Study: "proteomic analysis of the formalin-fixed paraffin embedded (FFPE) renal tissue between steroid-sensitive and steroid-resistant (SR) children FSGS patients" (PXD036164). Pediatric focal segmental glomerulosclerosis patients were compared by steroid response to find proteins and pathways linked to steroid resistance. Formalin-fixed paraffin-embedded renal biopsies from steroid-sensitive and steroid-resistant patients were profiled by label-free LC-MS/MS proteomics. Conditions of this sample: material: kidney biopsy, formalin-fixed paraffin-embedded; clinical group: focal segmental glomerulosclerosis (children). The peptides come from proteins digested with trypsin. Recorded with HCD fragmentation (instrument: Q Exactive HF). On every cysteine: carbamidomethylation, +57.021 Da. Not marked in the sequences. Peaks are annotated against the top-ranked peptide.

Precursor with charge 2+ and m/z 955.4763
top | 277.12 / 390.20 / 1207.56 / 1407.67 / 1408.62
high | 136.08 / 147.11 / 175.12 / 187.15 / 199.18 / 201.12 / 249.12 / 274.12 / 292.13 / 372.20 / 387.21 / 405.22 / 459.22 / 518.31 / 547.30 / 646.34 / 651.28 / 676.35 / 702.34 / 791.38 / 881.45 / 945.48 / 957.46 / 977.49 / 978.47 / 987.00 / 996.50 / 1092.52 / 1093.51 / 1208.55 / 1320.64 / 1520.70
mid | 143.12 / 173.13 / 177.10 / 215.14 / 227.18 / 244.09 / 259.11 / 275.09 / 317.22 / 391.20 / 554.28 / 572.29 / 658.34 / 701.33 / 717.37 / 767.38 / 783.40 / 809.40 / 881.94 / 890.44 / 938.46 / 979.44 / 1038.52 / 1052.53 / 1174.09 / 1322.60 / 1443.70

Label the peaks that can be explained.
b2 277.12
y13 1407.67
b3 390.20
a2 249.12
b3-H2O 372.20
y12 1320.64
y10 1092.52
y9 977.49
y14 1520.70
y7 791.38
y6 676.35
y5 547.30
y1 147.11
y16-H2O++ 881.94
y8 890.44
b2-H2O 259.11
y6-H2O 658.34
y3 317.22

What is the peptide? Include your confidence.
EFLLSLDDSVDETEAVK (secure)

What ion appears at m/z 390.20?
What appears at m/z 390.20 is b3, namely the first 3 residues (EFL), charge 1+.

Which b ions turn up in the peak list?
b2 and b3.

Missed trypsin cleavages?
Zero missed sites.

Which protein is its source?
Serrate RNA effector molecule homolog (SRRT, Q9BXP5), residues 154 to 170.